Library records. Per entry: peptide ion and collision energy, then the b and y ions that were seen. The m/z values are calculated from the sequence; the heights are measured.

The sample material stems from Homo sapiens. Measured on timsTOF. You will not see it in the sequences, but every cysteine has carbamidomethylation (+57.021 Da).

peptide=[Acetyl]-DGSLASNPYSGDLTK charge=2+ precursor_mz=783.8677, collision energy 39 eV
248.160 309 y2+; 361.245 195 y3+; 476.271 186 y4+; 533.293 500 y5+; 620.325 216 y6+
783.388 572 y7+; 784.347 478 b8+; 880.441 999 y8+; 994.484 313 y9+; 1081.516 457 y10+
1152.553 220 y11+; 1265.637 178 y12+

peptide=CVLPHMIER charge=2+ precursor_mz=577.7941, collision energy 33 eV
260.106 233 b2+; 304.162 83 y2+; 373.190 276 b3+; 417.246 184 y3+; 548.286 426 y4+
607.302 371 b5+; 685.345 153 y5+; 782.398 999 y6+; 895.482 340 y7+

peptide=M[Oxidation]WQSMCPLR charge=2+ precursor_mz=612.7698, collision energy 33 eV
334.122 623 b2+; 385.256 497 y3+; 462.181 321 b3+; 545.286 999 y4+; 549.213 369 b4+
676.327 339 y5+; 763.359 757 y6+; 891.418 636 y7+; 1077.497 520 y8+

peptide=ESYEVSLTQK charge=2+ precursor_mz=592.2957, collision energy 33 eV
275.171 120 y2+; 376.219 196 y3+; 380.145 76 b3+; 489.303 78 y4+; 509.188 88 b4+
576.335 999 y5+; 608.256 47 b5+; 675.404 449 y6+; 804.446 449 y7+; 967.509 154 y8+
1054.542 73 y9+

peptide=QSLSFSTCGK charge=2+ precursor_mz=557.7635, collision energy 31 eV
364.165 773 y3+; 416.214 725 b4+; 465.213 535 y4+; 552.245 559 y5+; 563.282 725 b5+
650.314 975 b6+; 699.313 880 y6+; 786.345 939 y7+; 899.429 619 y8+; 986.461 999 y9+

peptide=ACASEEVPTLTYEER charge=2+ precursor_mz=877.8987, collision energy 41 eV
303.112 615 b3+; 304.162 453 y2+; 390.144 507 b4+; 433.204 799 y3+; 519.187 469 b5+
596.267 184 y4+; 648.229 507 b6+; 697.315 999 y5+; 747.298 722 b7+; 844.351 254 b8+
911.447 154 y7+; 1008.500 507 y8+; 1058.482 207 b10+; 1107.568 230 y9+; 1236.611 392 y10+

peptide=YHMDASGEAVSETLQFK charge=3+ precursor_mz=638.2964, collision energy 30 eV
294.181 403 y2+; 301.130 587 b2+; 422.240 648 y3+; 426.727 999 y7++; 446.169 631 b8++
481.687 789 b9++; 531.221 614 b10++; 535.324 605 y4+; 574.737 473 b11++; 636.372 710 y5+
639.259 570 b12++; 705.266 683 b6+; 762.288 990 b7+; 765.414 491 y6+; 852.446 955 y7+
891.330 438 b8+; 951.515 517 y8+; 962.367 902 b9+

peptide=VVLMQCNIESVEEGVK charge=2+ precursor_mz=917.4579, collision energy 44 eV
561.288 333 y5+; 660.356 999 y6+; 731.358 104 b6+; 845.401 448 b7+; 876.431 552 y8+
1103.558 791 y10+; 1263.589 406 y11+

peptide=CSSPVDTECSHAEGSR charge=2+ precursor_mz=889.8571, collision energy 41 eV
319.172 433 y3+; 335.102 375 b3+; 519.252 999 y5+; 646.250 416 b6+; 656.311 383 y6+
1032.416 466 y9+; 1248.491 491 y11+; 1444.612 333 y13+

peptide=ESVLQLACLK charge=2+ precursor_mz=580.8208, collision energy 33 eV
316.150 261 b3+; 420.228 284 y3+; 491.265 371 y4+; 604.349 999 y5+; 732.407 382 y6+
845.491 189 y7+; 944.560 106 y8+

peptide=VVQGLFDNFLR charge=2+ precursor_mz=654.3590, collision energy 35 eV
288.203 529 y2+; 384.224 879 b4+; 435.271 102 y3+; 549.314 999 y4+; 664.341 256 y5+
811.410 623 y6+; 924.494 529 y7+; 981.515 931 y8+; 1109.574 615 y9+; 1208.642 359 y10+